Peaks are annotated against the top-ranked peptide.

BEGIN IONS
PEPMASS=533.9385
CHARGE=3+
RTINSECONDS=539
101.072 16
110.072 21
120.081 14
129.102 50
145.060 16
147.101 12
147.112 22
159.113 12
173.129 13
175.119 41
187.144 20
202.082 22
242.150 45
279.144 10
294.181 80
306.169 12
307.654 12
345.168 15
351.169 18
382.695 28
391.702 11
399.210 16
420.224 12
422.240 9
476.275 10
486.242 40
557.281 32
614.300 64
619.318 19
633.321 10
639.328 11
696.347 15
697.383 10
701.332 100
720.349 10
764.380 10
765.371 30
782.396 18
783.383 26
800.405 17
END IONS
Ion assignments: 175.12: y(1), 399.21: y(3), 486.24: y(4), 614.30: y(6), 307.65: y(6)^2, 701.33: y(7), 351.17: y(7)^2, 619.32: y(13)^2, 557.28: b(5), 279.14: b(5)^2, 800.41: b(8), 345.17: b(3)-H2O, 639.33: b(6)-NH3, 696.35: b(7)-NH3, 782.40: b(8)-H2O, 783.38: b(8)-NH3, 391.70: b(8)-H2O^2, 101.07: a(1), 145.06: GS internal, 294.18: PPV internal, 110.07: immonium H
Possible peptides:
1. QPHPPVGSVSGASSHR, probability 99%
Monoisotopic mass: 1598.7914 Da | Error: +1.4 ppm | Share of listed intensity explained: 63% | Backbone bonds with an ion: 8 of 15 | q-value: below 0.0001 | Protein: Lebercilin domain-containing protein (CHLRE_14g612750v5, A0A2K3CXC7) | Protein positions: 555-570 | Residues whose order the peaks leave open: Q1-H3, V6-S8, G11-A12, S14-H15

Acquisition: Sample species: Chlamydomonas reinhardtii. Sample conditions: strain: 21gr (CC-1690, mt+); genotype: wild type; material: cilia. Digestion: trypsin. MS/MS on Q Exactive HF, fragmentation by HCD.